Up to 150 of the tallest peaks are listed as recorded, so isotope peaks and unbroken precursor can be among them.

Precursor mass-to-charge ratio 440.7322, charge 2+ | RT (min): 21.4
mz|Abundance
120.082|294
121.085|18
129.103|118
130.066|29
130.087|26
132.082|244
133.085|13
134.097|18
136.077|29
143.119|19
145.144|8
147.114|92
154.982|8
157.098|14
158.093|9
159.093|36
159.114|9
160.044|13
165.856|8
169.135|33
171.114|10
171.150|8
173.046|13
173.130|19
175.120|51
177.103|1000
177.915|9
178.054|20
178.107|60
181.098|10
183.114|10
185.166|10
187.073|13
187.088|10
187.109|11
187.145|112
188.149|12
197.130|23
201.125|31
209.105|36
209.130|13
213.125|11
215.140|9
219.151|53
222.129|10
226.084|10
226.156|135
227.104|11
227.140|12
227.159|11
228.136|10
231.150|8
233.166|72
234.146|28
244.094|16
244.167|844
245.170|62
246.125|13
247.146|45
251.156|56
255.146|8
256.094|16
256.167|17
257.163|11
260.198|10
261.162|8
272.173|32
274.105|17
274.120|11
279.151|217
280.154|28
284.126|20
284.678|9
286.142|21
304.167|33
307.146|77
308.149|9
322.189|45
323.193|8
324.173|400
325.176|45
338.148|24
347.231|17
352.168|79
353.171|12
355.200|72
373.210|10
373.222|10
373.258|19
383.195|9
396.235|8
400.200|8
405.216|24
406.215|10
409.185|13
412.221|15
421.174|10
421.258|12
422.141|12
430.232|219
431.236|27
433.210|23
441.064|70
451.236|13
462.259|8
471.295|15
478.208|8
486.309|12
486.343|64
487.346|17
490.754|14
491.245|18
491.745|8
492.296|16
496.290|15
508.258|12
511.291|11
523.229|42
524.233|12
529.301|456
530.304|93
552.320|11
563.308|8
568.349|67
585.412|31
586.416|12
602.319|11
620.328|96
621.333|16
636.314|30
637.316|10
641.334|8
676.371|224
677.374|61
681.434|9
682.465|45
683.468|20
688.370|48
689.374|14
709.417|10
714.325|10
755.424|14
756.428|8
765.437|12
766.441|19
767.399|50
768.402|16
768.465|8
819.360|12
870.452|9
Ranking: {"[Carbamidomethyl]-FFVGEPK": "highly likely, 90%"}
Chemical formula: C43H61N9O11
Calculated mass: 879.4491 Da
Cleavages seen: 6 of 6
Source protein: Similar to the Rieske Protein II of bc1 complex (qcrB, Q1Q5P2)
Location: 67-73
Taxon: Kuenenia stuttgartiensis
Order not shown by the fragments: none
Annotation: 120.082 (immonium F); 121.085 (immonium F iso1); 129.103 (y1-18); 130.087 (y1-17); 147.114 (y1); 157.098 (VG internal); 177.103 (a1); 178.107 (a1 iso1); 187.073 (GE internal); 219.151 (FV-28 internal); 226.156 (y2-18); 227.104 (EP internal); 227.140 (y2-17); 227.159 (y2-18 iso1); 244.167 (y2); 245.170 (y2 iso1); 247.146 (FV internal); 284.126 (GEP internal); 286.142 (VGE internal); 304.167 (FVG internal); 324.173 (a2); 325.176 (a2 iso1); 352.168 (b2); 353.171 (b2 iso1); 355.200 (y3-18); 373.210 (y3); 383.195 (VGEP internal); 412.221 (y4-18); 430.232 (y4); 431.236 (y4 iso1); 433.210 (FVGE internal); 451.236 (b3); 508.258 (b4); 511.291 (y5-18); 529.301 (y5); 530.304 (y5 iso1); 676.371 (y6); 677.374 (y6 iso1)

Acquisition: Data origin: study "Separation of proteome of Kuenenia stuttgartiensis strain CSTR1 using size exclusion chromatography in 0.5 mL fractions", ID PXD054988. Biological source: Candidatus Kuenenia stuttgartensis. Cell extract of the anammox bacterium Kuenenia stuttgartiensis strain CSTR1 was separated by size exclusion chromatography into 0.5 mL fractions. Each fraction and the crude extract were analysed by shotgun proteomics to map protein elution profiles. French press lysis, SEC (Superdex 200, 100 mM ammonium bicarbonate), GAPDH internal standard, DTT/IAA, trypsin digestion, C18 desalting, nano-LC-MS/MS on Orbitrap Fusion, 60 min gradient. Sample conditions: run type: fraction series; strain: CSTR1; material: cell extract; extract: size exclusion fraction F3 (0.5 mL); fraction: F3. Peptides were produced with trypsin as the protease. For these measurements the instrument was Orbitrap Fusion and fragmentation was done by HCD.